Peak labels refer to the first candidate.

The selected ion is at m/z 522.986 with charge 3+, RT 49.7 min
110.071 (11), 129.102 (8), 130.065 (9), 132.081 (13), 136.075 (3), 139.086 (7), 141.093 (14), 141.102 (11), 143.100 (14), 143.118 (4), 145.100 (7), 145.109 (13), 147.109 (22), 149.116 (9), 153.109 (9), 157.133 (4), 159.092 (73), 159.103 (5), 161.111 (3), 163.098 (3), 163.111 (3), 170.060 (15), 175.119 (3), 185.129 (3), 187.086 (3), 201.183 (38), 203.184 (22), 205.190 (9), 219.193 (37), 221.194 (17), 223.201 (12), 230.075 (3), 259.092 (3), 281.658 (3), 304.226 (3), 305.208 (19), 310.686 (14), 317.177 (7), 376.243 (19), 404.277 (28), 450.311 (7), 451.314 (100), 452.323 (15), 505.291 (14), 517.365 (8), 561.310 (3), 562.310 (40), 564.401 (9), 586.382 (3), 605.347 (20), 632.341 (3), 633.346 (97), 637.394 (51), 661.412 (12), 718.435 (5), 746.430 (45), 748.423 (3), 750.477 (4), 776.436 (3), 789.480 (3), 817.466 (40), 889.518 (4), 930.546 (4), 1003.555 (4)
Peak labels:
157.133 AL-CO internal
159.092 imm(W)
185.129 AL internal
310.686 y2-NH3++
376.243 b1+
451.314 y1+
505.291 b2+
562.310 b3+
605.347 a4+
633.346 b4+
637.394 y2+
718.435 a5+
746.430 b5+
750.477 y3+
817.466 b6+
930.546 b7+
Candidates:
#1 [iTRAQ8plex]-AEGALALWK[iTRAQ8plex] (firm, 99%)
Modified residues: an iTRAQ 8-plex tag on the N-terminus and an iTRAQ 8-plex tag on K9
Monoisotopic mass: 1565.9391 Da
Bond coverage: 8 of 8
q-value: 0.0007
From protein: ADP,ATP carrier protein (PCOR1329_LOCUS45026, A0ABN9U438)
Neutral mass: 1565.936 Da
Order not shown by the fragments: none

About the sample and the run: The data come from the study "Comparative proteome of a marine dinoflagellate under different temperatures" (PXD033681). Organism(s): Prorocentrum donghaiense. The study asks how temperature changes the proteome of the marine dinoflagellate Prorocentrum donghaiense. Cultures were acclimated semi-continuously at 19, 22, 25 and 28 °C, and two biological replicates per temperature were combined in one iTRAQ 8-plex set that was fractionated before LC-MS/MS. Sample conditions: material: cells; medium: K medium in filtered seawater (30 psu); itraq mix: 19, 22, 25 and 28 °C, two biological replicates each. Enzyme: trypsin. Which instrument and fragmentation? Q Exactive and HCD.